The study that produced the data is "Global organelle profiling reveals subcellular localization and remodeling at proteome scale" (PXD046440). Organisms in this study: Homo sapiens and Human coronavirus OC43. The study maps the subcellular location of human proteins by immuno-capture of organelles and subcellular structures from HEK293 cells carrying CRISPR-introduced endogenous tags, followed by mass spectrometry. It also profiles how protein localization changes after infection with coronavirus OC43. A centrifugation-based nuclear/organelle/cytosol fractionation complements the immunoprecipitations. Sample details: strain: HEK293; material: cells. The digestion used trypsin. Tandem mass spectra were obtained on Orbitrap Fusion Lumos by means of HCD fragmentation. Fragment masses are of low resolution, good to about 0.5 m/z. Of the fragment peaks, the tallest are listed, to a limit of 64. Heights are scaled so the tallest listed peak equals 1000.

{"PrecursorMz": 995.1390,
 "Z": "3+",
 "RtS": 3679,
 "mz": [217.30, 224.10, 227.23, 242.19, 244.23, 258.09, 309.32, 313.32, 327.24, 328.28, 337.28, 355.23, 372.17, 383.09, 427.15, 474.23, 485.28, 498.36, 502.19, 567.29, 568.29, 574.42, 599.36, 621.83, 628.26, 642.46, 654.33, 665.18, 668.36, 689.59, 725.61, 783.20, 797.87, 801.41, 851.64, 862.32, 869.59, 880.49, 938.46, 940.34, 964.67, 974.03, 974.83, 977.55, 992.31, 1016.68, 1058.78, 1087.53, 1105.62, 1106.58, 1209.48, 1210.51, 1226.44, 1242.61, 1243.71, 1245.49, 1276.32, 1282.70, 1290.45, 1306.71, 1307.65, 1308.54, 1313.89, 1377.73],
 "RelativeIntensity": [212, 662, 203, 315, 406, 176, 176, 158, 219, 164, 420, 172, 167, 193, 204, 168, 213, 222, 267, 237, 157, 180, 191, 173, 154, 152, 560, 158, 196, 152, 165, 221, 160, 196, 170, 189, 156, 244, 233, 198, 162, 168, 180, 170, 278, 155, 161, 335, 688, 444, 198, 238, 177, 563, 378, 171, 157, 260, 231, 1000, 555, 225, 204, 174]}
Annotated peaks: [(1306.71, "y13"), (1105.62, "b11"), (1307.65, "y13 M+1"), (1106.58, "b11 M+1"), (992.31, "b10"), (880.49, "y8"), (567.29, "y5"), (940.34, "y19++"), (1209.48, "y12 or b25++"), (258.09, "b3"), (1377.73, "y14"), (977.55, "y9-NH3"), (689.59, "y14++")]
Plausible peptides:
1) EAGC[+57.0215]SSETGLLPGSIFAPSGANSLLDM[+15.9949]ASK (fairly high)
Modified residues: carbamidomethylation on C4 and oxidation on M27
Calculated monoisotopic mass: 2982.3951 Da
Mass error: +0.0 ppm
Matched intensity: 28%
Taxon: Homo sapiens
Observed mass: 2982.395 Da
Stretches of unproven order: E1-G3, C4-L10, P12-F16, P18-N22, S23-L25, D26-K30